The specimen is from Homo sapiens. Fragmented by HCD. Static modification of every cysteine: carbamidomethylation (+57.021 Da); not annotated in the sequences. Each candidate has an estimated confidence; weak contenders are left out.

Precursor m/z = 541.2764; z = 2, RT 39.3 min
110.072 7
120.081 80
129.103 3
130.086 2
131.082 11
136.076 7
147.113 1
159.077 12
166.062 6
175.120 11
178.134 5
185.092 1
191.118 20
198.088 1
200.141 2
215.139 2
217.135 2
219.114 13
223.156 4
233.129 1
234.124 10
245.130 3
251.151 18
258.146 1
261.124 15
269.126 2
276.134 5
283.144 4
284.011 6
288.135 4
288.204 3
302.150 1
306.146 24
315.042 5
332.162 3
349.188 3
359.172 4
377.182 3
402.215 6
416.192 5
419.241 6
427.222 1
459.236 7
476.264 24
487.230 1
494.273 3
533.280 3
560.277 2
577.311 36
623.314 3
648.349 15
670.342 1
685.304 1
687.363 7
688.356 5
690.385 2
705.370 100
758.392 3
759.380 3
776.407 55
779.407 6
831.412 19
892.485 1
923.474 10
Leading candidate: SAFAGATGPFR - confident
Monoisotopic mass: 1080.5352 Da
Precursor mass error: +2.8 ppm
Share of listed intensity explained: 75%
Bond coverage: 8 of 10
Source protein: E3 ubiquitin-protein ligase RNF34 (RNF34, Q969K3)
Location: 30-40
Taxon: Homo sapiens
Labelled peaks:
175.120  y1
419.241  y3
476.264  y4
577.311  y5
648.349  y6
705.370  y7
776.407  y8
923.474  y9
159.077  b2
306.146  b3
377.182  b4
402.215  y3-NH3
459.236  y4-NH3
687.363  y7-H2O
758.392  y8-H2O
759.380  y8-NH3
288.135  b3-H2O
359.172  b4-H2O
416.192  b5-H2O
487.230  b6-H2O
131.082  a2
349.188  a4
191.118  AF-CO internal
217.135  PF-CO internal
219.114  AF internal
245.130  PF internal
276.134  FAG internal
302.150  GPF internal
120.081  F immonium